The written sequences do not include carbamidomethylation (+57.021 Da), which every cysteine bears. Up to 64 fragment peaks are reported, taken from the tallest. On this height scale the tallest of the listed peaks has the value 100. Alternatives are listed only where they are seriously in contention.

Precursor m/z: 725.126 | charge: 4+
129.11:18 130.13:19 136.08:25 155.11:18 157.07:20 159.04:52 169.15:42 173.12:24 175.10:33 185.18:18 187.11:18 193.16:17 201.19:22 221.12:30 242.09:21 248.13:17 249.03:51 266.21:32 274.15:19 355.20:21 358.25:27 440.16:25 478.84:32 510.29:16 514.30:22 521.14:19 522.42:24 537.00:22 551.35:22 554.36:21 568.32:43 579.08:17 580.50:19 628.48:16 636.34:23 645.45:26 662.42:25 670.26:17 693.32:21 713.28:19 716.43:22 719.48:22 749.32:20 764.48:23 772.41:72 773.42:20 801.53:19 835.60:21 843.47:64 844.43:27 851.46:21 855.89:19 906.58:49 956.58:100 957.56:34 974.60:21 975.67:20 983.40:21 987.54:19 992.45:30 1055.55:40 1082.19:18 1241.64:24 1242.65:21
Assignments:
- y1-H2O or y2++, 157.07
- imm(W), 159.04
- y1, 175.10
- y3++, 221.12
- b2-H2O, 248.13
- b2, 266.21
- y6++, 358.25
- y3, 440.16
- y9++, 478.84
- y5, 568.32
- y18+++ or b13-H2O++, 636.34
- b13++ or b6-NH3, 645.45
- b6, 662.42
- b14-H2O++ or y20+++, 693.32
- y13++, 719.48
- b7, 749.32
- y7, 772.41
- y7 isotope, 773.42
- y8, 843.47
- y8 isotope, 844.43
- y9, 956.58
- y9 isotope, 957.56
- b10, 992.45
- y10, 1055.55
- y11, 1241.64
- y11 isotope, 1242.65
Peptide matches:
#1 QHPSVLSADGPVTNGPVWVLAGFGAQHR (99%)
PTMs: none; Molecular formula: C130H197N39O37; Calculated mass: 2896.4733 Da; Intensity explained: 51%; Bond coverage: 14 of 27; Residues the ladder does not order: Q1-H2, P3-L6, A8-G10, P11-G15, P16-V17, G24-A25, Q26-H27

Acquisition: Organism(s): Mycolicibacterium smegmatis. Proteins were subjected to digestion with trypsin. Data acquired on Orbitrap Fusion. Expect fragment mass errors of up to 0.5 m/z.